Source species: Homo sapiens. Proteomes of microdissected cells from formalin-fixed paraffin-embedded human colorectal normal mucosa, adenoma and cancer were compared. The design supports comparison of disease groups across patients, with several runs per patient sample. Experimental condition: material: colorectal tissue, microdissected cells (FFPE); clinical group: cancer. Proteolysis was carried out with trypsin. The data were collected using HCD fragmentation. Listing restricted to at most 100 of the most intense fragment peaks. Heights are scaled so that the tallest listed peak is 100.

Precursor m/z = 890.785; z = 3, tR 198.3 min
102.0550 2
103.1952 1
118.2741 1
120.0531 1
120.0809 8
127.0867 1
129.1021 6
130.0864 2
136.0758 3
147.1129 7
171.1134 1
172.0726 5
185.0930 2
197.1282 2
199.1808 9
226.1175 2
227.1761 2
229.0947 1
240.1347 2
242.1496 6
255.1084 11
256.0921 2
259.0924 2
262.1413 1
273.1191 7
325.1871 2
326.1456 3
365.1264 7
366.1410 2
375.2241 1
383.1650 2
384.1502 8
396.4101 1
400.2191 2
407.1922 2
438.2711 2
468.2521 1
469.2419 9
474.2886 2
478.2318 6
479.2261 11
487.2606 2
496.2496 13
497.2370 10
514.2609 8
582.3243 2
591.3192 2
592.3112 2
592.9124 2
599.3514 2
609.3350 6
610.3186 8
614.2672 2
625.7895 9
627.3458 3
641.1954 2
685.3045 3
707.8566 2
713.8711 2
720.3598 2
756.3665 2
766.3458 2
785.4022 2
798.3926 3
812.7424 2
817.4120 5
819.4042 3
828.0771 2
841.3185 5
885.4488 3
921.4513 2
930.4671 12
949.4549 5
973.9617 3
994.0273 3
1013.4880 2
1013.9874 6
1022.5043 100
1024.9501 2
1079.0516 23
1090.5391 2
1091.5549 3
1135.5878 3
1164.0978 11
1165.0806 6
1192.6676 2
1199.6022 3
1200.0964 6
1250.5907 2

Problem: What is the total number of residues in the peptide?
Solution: Residue count: 24.

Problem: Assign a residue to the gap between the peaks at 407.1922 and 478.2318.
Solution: Gap 71.0396: alanine (A), residue mass 71.0371.

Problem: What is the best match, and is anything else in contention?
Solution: NGTAGLIPSPELQEWRVAC[+57.0215]IAMEK (very high)

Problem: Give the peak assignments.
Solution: 147.1129 [y(1)], 407.1922 [y(3)], 478.2318 [y(4)], 591.3192 [y(5)], 921.4513 [y(8)], 817.4120 [y(13)++], 930.4671 [y(15)++], 1022.5043 [y(17)++], 1079.0516 [y(18)++], 1135.5878 [y(19)++], 1164.0978 [y(20)++], 1199.6022 [y(21)++], 172.0726 [b(2)], 273.1191 [b(3)], 514.2609 [b(6)], 627.3458 [b(7)], 129.1021 [y(1)-H2O], 130.0864 [y(1)-NH3], 1013.4880 [y(17)-H2O++], 1013.9874 [y(17)-NH3++], 255.1084 [b(3)-H2O], 256.0921 [b(3)-NH3], 326.1456 [b(4)-H2O], 383.1650 [b(5)-H2O], 384.1502 [b(5)-NH3], 496.2496 [b(6)-H2O], 497.2370 [b(6)-NH3], 609.3350 [b(7)-H2O], 610.3186 [b(7)-NH3], 599.3514 [a(7)], 171.1134 [internal-GL], 185.0930 [internal-PS], 199.1808 [internal-LI-CO], 227.1761 [internal-LI], 242.1496 [internal-LQ], 102.0550 [imm(E)], 1200.0964 [y(21)++ iso1]

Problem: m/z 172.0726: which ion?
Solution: The peak at m/z 172.0726 is assigned to b(2), which represents the first 2 residues (NG), charge 1+.

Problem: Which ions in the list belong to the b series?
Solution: b2, b3, b6 and b7.

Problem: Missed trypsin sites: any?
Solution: 1 missed: after R16.

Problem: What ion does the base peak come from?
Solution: The peak at m/z 1022.5043 belongs to y(17)++, i.e. the last 17 residues (PSPELQEWRVACIAMEK), charge 2+.